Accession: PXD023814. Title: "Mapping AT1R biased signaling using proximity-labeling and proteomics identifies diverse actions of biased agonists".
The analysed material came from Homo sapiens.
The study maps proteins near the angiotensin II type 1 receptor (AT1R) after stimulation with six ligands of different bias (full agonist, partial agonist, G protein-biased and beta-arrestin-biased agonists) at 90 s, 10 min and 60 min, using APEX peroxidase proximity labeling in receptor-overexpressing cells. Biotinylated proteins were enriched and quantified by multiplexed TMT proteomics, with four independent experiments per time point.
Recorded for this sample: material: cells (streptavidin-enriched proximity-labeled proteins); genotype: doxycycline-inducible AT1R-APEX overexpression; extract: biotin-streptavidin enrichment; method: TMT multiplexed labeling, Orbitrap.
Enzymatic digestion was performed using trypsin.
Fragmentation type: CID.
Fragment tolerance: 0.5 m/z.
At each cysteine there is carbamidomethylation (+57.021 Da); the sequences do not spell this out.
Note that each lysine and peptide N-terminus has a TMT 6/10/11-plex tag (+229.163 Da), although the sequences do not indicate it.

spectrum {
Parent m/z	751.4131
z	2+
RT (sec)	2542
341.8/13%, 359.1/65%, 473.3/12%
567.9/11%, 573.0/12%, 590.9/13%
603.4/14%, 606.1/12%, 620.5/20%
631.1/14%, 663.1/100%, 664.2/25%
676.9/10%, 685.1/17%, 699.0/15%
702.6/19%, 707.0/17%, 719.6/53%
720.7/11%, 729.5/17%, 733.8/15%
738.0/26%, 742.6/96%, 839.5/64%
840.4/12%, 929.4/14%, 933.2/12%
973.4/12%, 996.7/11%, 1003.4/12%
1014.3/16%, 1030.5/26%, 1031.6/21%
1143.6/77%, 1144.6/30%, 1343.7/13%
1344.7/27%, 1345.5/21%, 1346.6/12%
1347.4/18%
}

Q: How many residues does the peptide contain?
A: 11 residues.

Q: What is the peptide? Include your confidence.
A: EIGPFQLEPSR
Probability correct: 0.99
Competing matches: -

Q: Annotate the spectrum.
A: 742.6 -> precursor-H2O++; 1143.6 -> y10+; 359.1 -> y3+ or b1+; 1144.6 -> y10+ isotope; 1030.5 -> y9+; 1031.6 -> y9+ isotope; 729.5 -> y6+; 973.4 -> y8+; 996.7 -> b7-H2O+

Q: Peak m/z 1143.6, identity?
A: The peak at m/z 1143.6 belongs to y10+, i.e. the last 10 residues (IGPFQLEPSR), charge 1+.

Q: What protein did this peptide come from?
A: Rabenosyn-5 (RBSN, Q9H1K0), residues 553 to 563.

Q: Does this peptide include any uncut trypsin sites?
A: Missed cleavages: none.